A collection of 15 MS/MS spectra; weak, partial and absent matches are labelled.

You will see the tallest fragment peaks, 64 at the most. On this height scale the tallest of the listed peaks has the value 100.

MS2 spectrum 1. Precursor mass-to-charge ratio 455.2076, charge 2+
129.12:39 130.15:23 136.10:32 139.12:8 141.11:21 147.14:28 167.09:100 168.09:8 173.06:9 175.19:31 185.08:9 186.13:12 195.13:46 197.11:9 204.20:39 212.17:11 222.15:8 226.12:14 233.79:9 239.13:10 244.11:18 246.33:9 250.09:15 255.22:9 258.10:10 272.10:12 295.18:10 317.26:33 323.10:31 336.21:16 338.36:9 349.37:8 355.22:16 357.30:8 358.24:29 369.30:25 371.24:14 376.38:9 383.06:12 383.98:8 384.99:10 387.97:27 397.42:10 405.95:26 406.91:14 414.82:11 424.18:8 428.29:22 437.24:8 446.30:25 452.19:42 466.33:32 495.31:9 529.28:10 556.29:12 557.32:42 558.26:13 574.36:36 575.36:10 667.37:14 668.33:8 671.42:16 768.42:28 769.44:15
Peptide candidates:
- T(ph)GPQELGK | 0.99
Identified fragments:
129.12,y1-H2O
141.11,b2-H3PO4
147.14,y1
186.13,y2-H2O
204.20,y2
239.13,b2
317.26,y3
336.21,b3 or y6^2
428.29,y4-H2O
446.30,y4
495.31,b5-H3PO4
574.36,y5
575.36,y5 M+1
671.42,y6

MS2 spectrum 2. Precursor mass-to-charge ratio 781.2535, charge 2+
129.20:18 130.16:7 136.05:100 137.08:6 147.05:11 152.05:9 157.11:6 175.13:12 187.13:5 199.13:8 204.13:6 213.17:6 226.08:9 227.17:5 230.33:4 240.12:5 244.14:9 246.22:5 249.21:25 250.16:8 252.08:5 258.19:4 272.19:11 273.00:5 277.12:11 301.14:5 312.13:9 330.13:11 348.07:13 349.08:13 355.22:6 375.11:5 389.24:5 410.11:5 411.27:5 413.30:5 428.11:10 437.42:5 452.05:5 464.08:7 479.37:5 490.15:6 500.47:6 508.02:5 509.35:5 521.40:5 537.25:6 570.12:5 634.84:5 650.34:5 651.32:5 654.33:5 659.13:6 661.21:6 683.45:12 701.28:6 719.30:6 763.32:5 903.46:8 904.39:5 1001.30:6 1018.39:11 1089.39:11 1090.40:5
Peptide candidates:
- LYADS(ph)DS(ph)GEDSDK | 0.98
Identified fragments:
136.05,imm(Y)
147.05,y1
244.14,y2-H2O
249.21,a2
277.12,b2
330.13,b3-H2O
348.07,b3
349.08,y3
464.08,y4
650.34,y6
719.30,y7-H3PO4
1001.30,y9-H3PO4

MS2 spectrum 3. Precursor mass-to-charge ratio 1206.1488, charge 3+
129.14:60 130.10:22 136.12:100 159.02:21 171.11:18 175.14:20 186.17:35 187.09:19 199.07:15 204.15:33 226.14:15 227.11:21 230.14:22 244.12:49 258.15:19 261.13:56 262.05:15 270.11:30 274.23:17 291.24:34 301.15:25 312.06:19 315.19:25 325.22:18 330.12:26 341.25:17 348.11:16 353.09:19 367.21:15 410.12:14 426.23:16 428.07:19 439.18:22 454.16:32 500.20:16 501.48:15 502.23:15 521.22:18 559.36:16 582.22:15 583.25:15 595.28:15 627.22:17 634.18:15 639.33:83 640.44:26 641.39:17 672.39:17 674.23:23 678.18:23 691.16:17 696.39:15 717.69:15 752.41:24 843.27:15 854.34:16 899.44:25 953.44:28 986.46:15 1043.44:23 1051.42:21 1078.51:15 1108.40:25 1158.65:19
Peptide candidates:
- KEDS(ph)DDS(ph)LVDYGEGVNGQFNEDGSFIGQYSGK | 0.80
- KEDS(ph)DDSLVDY(ph)GEGVNGQFNEDGSFIGQYSGK | 0.10
- KEDSDDS(ph)LVDY(ph)GEGVNGQFNEDGSFIGQYSGK | 0.05
Identified fragments, taking the likeliest candidate:
129.14,y1-H2O
136.12,imm(Y)
186.17,y2-H2O
204.15,y2
230.14,a2
258.15,b2
291.24,y3
454.16,y4
582.22,y5
627.22,a5
639.33,y6
640.44,y6 M+1
752.41,y7
899.44,y8
986.46,y9
1043.44,y10
1051.42,b9-H3PO4
1108.40,b19^2
1158.65,y11

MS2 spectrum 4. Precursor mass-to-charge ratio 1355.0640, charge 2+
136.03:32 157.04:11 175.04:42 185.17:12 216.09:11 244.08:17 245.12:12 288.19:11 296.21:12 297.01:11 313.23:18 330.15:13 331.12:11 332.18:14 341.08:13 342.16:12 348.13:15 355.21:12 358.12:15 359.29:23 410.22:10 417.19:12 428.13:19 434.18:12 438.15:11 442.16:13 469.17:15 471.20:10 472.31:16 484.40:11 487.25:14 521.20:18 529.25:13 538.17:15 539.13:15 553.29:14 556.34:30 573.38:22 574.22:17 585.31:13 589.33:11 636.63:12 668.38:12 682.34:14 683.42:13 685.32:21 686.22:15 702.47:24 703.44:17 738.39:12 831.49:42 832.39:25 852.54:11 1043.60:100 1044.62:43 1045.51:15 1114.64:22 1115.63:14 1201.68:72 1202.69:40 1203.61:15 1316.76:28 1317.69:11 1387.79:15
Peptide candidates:
- SS(ph)SNESFSSNQSADSAPDEETLALR | 0.65
- SSS(ph)NESFSSNQSADSAPDEETLALR | 0.15
- S(ph)SSNESFSSNQSADSAPDEETLALR | 0.10
Identified fragments, taking the likeliest candidate:
157.04,b2-H3PO4
175.04,y1
244.08,b3-H3PO4
288.19,y2
342.16,b3
358.12,b4-H3PO4
359.29,y3
428.13,a4
438.15,b4-H2O
472.31,y4
487.25,b5-H3PO4
573.38,y5
585.31,b5
702.47,y6
831.49,y7
832.39,y7 M+1
1043.60,y9
1044.62,y9 M+1
1114.64,y10
1115.63,y10 M+1
1201.68,y11
1202.69,y11 M+1
1316.76,y12
1317.69,y12 M+1
1387.79,y13

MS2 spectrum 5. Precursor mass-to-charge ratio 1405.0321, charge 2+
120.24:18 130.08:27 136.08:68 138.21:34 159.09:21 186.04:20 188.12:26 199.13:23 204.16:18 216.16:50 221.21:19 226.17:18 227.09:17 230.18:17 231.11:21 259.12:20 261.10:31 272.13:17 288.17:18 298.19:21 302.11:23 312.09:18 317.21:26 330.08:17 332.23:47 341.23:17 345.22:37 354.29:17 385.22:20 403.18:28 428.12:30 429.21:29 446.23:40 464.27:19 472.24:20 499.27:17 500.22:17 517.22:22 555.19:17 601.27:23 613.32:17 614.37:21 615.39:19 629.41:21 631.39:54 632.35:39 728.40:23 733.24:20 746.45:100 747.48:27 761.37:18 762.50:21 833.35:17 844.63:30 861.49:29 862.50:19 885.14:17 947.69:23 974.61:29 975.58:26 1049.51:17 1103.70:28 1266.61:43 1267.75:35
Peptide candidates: unassigned

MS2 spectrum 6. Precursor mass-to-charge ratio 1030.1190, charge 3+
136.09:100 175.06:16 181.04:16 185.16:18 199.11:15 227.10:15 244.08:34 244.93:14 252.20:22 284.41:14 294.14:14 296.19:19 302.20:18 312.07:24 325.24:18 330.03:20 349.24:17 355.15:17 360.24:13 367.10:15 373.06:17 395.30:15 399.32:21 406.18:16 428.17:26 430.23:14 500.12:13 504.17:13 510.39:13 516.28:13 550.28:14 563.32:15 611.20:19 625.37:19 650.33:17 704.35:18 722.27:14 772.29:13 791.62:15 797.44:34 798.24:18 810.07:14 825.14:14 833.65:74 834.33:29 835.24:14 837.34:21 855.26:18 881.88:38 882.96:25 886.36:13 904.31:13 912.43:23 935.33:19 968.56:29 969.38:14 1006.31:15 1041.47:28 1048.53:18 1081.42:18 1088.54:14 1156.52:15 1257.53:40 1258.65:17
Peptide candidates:
- T(ph)PADDEEDILFPPPTLTDEDFSPFGSR | 0.99
Identified fragments:
175.06,y1
181.04,b2-H3PO4
244.08,y2-H2O
252.20,b3-H3PO4
302.20,y3-NH3
367.10,b4-H3PO4
399.32,y7^2
563.32,y5
611.20,b6-H3PO4
650.33,y6
797.44,y7
833.65,y15^2
855.26,b8-H3PO4
881.88,y16^2
912.43,y8
935.33,b8-H2O
1041.47,y9
1081.42,b10-H3PO4
1156.52,y10
1257.53,y11
1258.65,y11 M+1

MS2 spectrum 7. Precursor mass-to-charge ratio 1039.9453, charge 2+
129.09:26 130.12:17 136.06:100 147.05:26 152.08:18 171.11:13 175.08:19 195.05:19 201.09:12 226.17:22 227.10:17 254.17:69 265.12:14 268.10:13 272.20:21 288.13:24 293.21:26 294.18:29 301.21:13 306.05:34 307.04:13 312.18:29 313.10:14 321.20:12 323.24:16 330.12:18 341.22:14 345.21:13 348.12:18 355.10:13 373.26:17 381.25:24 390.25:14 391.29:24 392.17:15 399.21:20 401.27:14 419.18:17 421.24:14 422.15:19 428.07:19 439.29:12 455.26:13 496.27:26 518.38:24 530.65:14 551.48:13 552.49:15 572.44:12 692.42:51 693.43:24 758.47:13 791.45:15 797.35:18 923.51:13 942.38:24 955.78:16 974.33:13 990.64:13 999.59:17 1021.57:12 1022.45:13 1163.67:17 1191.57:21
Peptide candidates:
- RPS(ph)LDS(ph)TENQVPVDSFK | 0.50
- RPS(ph)LDST(ph)ENQVPVDSFK | 0.35
- RPSLDS(ph)T(ph)ENQVPVDSFK | 0.10
Identified fragments, taking the likeliest candidate:
129.09,a1 or y1-H2O
147.05,y1
226.17,a2
254.17,b2
294.18,y2
323.24,b3-H3PO4
381.25,y3
421.24,b3
496.27,y4
692.42,y6
693.43,y6 M+1
791.45,y7

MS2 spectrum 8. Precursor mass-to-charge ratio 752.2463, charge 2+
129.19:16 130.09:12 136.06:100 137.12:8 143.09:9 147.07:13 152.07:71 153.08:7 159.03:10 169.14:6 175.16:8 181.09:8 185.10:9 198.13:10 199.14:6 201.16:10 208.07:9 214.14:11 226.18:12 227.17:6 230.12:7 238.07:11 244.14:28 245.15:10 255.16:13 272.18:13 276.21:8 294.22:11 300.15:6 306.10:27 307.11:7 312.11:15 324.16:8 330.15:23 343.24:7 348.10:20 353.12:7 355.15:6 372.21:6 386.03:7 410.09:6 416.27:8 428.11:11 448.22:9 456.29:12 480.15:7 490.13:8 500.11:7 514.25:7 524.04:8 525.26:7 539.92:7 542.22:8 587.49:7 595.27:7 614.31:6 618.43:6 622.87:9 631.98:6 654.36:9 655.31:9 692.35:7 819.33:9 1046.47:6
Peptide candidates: no reliable match

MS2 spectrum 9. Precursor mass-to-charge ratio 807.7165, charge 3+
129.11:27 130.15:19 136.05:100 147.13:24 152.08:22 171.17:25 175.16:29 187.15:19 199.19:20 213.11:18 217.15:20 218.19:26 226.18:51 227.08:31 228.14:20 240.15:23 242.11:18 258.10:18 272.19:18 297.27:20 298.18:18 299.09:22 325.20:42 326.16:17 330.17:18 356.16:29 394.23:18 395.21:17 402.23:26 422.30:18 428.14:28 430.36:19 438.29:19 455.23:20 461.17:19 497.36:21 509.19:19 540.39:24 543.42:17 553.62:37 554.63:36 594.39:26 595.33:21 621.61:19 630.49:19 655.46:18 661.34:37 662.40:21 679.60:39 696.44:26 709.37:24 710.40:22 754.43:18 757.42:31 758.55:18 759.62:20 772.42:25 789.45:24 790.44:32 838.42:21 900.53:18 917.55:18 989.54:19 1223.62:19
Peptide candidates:
- LGSTAPQVLNTSS(ph)PAQQAENEAK | 0.65
- LGSTAPQVLNTS(ph)SPAQQAENEAK | 0.25
- LGSTAPQVLNT(ph)SSPAQQAENEAK | 0.10
Identified fragments, taking the likeliest candidate:
129.11,y1-H2O
147.13,y1
171.17,b2
218.19,y2
240.15,b3-H2O
258.10,b3
330.17,y3-NH3
402.23,a5
430.36,b5
461.17,y4
543.42,y10^2
655.46,b7
661.34,y6
662.40,y6 M+1
754.43,b8
772.42,y7-NH3
789.45,y7
917.55,y8

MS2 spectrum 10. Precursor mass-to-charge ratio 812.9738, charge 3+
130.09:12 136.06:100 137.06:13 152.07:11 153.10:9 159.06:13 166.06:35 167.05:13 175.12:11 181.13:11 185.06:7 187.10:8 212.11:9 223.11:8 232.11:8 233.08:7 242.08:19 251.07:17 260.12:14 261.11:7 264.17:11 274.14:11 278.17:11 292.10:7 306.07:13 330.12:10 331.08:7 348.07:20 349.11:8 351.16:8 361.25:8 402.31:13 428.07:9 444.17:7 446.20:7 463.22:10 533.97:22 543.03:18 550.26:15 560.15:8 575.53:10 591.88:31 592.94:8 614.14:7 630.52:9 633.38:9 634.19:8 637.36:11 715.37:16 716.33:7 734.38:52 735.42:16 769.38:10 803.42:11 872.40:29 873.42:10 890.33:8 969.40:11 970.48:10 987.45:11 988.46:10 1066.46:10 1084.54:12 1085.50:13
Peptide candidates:
- GSDYSWSYQT(ph)PPSS(ph)PSSSNSR | 0.65
- GSDYSWS(ph)YQTPPSS(ph)PSSSNSR | 0.15
- GSDYS(ph)WSYQTPPSS(ph)PSSSNSR | 0.10
Identified fragments, taking the likeliest candidate:
136.06,imm(Y)
159.06,imm(W)
175.12,y1
242.08,b3-H2O
260.12,b3
463.22,y4
543.03,y11-H3PO4^2 or y10^2
550.26,y5
591.88,y11^2
633.38,y12-H3PO4^2
637.36,y6
734.38,y7
735.42,y7 M+1
803.42,y8-H3PO4 or b14-H3PO4^2
890.33,y9-H3PO4
987.45,y10-H3PO4
1084.54,y11-H3PO4
1085.50,y10

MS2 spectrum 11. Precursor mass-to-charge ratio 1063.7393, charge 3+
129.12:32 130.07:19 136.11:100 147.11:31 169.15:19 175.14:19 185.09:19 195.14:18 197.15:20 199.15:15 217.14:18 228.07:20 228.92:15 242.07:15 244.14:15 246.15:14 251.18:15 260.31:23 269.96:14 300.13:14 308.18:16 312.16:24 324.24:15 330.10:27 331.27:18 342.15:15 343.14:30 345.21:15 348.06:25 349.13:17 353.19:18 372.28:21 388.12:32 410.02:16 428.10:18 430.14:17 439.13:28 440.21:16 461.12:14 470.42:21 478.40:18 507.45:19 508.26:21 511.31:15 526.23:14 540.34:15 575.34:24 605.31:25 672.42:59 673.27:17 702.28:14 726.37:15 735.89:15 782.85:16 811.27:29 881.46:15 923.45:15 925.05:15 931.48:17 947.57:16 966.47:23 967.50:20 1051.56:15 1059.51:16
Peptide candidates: none found

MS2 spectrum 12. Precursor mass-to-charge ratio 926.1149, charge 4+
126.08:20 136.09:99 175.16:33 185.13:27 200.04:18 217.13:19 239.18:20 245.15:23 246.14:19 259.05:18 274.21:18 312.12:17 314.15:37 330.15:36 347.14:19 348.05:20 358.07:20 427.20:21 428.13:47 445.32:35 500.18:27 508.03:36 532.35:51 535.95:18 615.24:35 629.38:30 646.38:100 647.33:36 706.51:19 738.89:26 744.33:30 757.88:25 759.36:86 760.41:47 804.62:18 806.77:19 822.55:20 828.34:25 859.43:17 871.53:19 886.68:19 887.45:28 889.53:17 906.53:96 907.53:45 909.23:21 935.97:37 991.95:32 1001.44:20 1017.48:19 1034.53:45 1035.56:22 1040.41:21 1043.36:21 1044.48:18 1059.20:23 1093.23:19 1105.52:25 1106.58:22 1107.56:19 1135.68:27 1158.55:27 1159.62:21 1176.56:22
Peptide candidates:
- VREDDEDS(ph)DDDGS(ph)DEEIDESLAAQFLNSGNVR | 0.50
- VREDDEDS(ph)DDDGSDEEIDES(ph)LAAQFLNSGNVR | 0.30
- VREDDEDSDDDGS(ph)DEEIDES(ph)LAAQFLNSGNVR | 0.20
Identified fragments, taking the likeliest candidate:
175.16,y1
239.18,b2-NH3
274.21,y2
445.32,y4
500.18,b4
532.35,y5
615.24,b5
646.38,y6
647.33,y6 M+1
744.33,b6
759.36,y7
760.41,y7 M+1
806.77,b14-H3PO4^2
859.43,b7
871.53,b15-H3PO4^2
906.53,y8
907.53,y8 M+1
935.97,b16-H3PO4^2
1034.53,y9
1035.56,y9 M+1
1043.36,b9-H3PO4
1105.52,y10
1176.56,y11

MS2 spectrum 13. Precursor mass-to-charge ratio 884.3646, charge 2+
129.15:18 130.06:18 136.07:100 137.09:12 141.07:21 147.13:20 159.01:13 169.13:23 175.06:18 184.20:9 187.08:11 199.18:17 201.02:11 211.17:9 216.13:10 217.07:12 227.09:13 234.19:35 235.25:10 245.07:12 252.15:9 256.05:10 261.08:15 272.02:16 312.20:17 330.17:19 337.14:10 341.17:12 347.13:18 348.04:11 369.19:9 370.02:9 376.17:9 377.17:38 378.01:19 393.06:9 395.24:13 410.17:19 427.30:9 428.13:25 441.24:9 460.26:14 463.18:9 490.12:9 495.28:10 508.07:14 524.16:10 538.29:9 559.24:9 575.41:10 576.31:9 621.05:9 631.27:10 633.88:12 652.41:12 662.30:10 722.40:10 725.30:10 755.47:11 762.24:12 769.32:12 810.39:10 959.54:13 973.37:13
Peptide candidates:
- APSS(ph)DEECFFDLLSK | 0.80
- APS(ph)SDEECFFDLLSK | 0.20
Identified fragments, taking the likeliest candidate:
129.15,y1-H2O
130.06,y1-NH3
141.07,a2
147.13,y1
169.13,b2
216.13,y2-H2O
234.19,y2
256.05,b3
330.17,y3-NH3
347.13,y3
395.24,a4
460.26,y4
538.29,b5
575.41,y5
722.40,y6

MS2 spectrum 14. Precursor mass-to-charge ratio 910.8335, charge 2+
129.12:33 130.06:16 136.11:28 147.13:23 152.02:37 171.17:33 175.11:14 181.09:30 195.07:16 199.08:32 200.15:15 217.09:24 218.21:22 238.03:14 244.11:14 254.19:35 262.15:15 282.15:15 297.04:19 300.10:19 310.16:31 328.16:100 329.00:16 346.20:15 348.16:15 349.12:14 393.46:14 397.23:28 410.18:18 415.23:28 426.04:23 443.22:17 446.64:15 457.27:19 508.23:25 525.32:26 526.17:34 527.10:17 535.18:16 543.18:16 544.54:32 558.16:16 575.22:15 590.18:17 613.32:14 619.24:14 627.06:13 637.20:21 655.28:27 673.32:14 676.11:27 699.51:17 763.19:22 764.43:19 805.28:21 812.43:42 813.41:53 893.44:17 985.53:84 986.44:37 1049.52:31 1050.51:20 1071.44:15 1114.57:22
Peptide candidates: no confident match

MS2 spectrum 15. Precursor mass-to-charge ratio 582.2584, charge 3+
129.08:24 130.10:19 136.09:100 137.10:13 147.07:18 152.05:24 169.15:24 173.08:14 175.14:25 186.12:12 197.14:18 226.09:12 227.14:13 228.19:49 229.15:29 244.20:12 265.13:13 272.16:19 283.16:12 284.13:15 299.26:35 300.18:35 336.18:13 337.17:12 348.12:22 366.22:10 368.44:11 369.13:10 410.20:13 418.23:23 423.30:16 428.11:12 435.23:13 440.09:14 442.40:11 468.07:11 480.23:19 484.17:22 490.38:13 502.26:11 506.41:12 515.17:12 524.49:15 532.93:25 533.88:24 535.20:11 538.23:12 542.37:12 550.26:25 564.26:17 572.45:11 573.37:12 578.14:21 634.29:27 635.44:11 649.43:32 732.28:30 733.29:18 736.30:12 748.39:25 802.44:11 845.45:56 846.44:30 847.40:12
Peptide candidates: no confident match

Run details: Sample origin: Mus musculus. Instrument used: Orbitrap Fusion Lumos. Fragments were measured at unit resolution, so match them within 0.5 m/z.